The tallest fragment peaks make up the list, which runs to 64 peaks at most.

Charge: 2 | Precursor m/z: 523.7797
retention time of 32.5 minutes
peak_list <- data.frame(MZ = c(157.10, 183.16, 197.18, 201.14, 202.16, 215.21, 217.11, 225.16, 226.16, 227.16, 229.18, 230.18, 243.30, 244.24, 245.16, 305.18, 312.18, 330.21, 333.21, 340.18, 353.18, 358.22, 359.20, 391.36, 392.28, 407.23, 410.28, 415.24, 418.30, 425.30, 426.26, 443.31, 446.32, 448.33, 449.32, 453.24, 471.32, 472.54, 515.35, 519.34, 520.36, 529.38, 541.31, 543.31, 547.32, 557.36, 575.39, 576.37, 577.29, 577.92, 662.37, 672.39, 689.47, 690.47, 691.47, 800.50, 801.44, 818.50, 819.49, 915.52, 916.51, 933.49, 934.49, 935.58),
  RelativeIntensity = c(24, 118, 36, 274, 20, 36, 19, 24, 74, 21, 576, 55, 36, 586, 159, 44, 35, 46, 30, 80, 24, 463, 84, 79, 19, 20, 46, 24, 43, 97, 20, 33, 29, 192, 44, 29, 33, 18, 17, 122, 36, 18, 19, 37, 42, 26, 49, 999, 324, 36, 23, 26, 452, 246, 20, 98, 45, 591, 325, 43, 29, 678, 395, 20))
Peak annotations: a2 at 201.14; y2-H2O at 226.16; b2 at 229.18; y2 at 244.24; a3 at 330.21; b3-H2O at 340.18; b3 at 358.22; b3 M+1 at 359.20; y3 at 391.36; y3 M+1 at 392.28; a4 at 443.31; y4 at 448.33; y4 M+1 at 449.32; b4-H2O at 453.24; b4 at 471.32; y5 at 519.34; y5 M+1 at 520.36; y6 at 576.37; y6 M+1 at 577.29; y7-NH3 at 672.39; y7 at 689.47; y7 M+1 at 690.47; y8-H2O at 800.50; y8 at 818.50; y8 M+1 at 819.49; y9-H2O at 915.52; y9 at 933.49; y9 M+1 at 934.49
Best hit: LDELGAGFPK
How sure: very high, 99%
Next best: n/a
Modifications: none | Monoisotopic mass: 1045.5444 Da | Precursor mass error: +0.4 ppm | Share of listed intensity explained: 84% | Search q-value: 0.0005 | Stretches of unproven order: P9-K10

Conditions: Proteins were subjected to digestion with trypsin. Run on Orbitrap Fusion Lumos, fragmented with HCD. Expect fragment mass errors of up to 0.5 m/z.